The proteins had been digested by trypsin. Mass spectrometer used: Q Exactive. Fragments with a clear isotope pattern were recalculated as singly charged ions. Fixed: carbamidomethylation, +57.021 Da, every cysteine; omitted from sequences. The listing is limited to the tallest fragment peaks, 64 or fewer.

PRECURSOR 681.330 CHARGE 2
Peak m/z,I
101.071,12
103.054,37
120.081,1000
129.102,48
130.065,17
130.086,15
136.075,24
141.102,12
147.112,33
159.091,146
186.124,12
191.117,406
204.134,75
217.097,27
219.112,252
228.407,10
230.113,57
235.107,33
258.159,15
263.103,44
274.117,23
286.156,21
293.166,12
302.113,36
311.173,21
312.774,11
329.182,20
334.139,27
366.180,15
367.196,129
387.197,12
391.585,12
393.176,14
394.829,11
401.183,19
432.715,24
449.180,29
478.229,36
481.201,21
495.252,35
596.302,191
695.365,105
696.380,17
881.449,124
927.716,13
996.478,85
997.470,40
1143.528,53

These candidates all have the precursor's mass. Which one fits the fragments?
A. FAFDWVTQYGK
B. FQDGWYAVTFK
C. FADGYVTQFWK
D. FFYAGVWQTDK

The peptide is FAFDWVTQYGK (A). Ion types: b and y; matched: 12 for A, 1 for B, 4 for C and 1 for D.

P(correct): 0.99
Peak assignments:
101.071 → Imm-Q
120.081 → Imm-F
129.102 → y1-H2O
130.086 → y1-NH3
136.075 → Imm-Y
147.112 → y1
159.091 → Imm-W
186.124 → y2-H2O
191.117 → a2
204.134 → y2
219.112 → b2
230.113 → internal-TQ
235.107 → internal-FD-CO
258.159 → internal-WV-CO
263.103 → internal-FD
274.117 → internal-DW-CO
286.156 → internal-WV
302.113 → internal-DW
311.173 → internal-VTQ-H2O
329.182 → internal-VTQ
334.139 → internal-AFD
366.180 → b3
367.196 → y3
393.176 → internal-TQY
401.183 → internal-DWV
432.715 → y7-NH3^2+
449.180 → internal-FDW
478.229 → y4-NH3
481.201 → b4
495.252 → y4
596.302 → y5
695.365 → y6
881.449 → y7
996.478 → y8
1143.528 → y9